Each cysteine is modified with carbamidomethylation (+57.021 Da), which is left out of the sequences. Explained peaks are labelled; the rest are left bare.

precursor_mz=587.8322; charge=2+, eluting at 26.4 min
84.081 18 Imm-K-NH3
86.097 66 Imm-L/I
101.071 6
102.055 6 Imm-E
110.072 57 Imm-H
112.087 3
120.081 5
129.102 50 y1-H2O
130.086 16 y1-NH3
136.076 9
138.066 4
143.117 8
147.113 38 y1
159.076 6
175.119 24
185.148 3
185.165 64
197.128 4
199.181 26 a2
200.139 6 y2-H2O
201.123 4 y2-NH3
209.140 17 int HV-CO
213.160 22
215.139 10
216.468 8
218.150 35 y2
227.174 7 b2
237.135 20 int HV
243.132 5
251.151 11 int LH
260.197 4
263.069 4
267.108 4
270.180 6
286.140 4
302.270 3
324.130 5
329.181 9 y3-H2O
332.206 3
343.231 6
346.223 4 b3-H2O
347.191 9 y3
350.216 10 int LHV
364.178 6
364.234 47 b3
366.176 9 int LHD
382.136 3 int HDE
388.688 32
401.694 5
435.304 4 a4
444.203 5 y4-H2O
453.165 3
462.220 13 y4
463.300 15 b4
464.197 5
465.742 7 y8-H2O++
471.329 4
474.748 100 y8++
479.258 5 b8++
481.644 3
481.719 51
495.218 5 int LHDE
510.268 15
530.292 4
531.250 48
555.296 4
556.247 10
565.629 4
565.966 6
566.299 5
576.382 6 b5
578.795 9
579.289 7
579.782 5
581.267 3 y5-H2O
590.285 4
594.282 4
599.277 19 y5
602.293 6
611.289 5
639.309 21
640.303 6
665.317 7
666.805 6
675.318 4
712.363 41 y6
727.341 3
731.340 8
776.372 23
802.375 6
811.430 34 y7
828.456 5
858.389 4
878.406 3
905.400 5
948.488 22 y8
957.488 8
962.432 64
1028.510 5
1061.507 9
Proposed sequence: ILHVLHDEAK
Conf.: confident
Mods: none | Cleavages seen: 8 of 9 | From protein: Proteasome subunit alpha type (Esi_0078_0077, D8LT05) | Location: 198-207 | Observed mass: 1173.650 Da | Order taken from the database: none
Probable second peptide in the scan: IVGEHESTFR (2+), giving y1 175.119, b2 213.160, b3 270.180, y4 510.268, y5 639.309, y6 776.372, y8 962.432, y9 1061.507

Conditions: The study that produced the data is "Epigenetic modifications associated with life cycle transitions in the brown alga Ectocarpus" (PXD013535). Sample origin: Ectocarpus siliculosus. Recorded for this sample: strain: Ec32; material: histones from isolated nuclei; extract: acid-extracted histones, SDS-PAGE gel band, protease digest. Digestion: trypsin. Tandem mass spectra were obtained on Q Exactive HF-X by means of HCD fragmentation.